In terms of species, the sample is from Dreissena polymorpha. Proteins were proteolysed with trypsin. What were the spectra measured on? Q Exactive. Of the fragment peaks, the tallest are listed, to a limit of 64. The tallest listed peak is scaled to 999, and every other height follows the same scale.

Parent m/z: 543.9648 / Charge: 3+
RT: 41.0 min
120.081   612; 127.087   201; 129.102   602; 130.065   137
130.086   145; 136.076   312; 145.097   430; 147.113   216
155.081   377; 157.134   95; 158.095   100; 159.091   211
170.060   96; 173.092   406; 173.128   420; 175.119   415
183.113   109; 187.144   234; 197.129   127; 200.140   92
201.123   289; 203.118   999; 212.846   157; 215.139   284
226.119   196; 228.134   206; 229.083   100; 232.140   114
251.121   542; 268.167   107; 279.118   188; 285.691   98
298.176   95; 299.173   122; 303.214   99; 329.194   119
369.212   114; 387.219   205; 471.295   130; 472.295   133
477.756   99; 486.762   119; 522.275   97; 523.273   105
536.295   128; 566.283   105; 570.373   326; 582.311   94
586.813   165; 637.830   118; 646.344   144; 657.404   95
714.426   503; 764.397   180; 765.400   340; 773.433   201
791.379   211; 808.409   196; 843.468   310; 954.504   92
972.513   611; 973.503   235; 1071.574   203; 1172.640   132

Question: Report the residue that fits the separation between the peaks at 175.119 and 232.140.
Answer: They sit 57.021 apart, and that matches glycine (G) (residue mass 57.021).

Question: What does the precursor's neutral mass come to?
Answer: Mass (neutral) 1628.873 Da, computed as (m/z − 1.00728) × 3.

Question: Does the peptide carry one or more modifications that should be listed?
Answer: None to report.

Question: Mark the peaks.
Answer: 145.097 a2, 155.081 b2-H2O, 158.095 y1-NH3, 173.092 b2, 175.119 y1, 226.119 b3-H2O, 232.140 y2, 285.691 y5²⁺, 298.176 int. SPL, 477.756 y9-H2O²⁺, 486.762 y9²⁺, 536.295 y10²⁺, 570.373 y5, 586.813 y11²⁺, 657.404 y6, 714.426 y7, 843.468 y8, 954.504 y9-H2O, 972.513 y9, 1071.574 y10, 1172.640 y11

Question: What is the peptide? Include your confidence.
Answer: ATATLTVEEGSPLKGR - 99%